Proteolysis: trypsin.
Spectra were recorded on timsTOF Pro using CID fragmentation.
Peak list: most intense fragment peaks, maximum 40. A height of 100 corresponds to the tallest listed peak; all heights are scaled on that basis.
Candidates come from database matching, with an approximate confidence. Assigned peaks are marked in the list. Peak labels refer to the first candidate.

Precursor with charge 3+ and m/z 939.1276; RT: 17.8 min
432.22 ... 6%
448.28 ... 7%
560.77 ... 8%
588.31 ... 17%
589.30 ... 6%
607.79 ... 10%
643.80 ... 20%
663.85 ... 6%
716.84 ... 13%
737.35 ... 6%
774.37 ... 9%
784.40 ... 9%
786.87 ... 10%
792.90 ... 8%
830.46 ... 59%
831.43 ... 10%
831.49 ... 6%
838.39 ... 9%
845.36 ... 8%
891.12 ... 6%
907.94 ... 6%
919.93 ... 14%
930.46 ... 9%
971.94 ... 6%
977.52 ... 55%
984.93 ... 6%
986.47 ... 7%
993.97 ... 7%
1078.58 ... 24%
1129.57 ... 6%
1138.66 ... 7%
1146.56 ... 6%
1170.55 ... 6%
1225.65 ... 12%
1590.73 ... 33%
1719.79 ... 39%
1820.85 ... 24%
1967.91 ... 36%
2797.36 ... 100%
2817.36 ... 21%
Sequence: none found
Precursor neutral mass: 2814.361 Da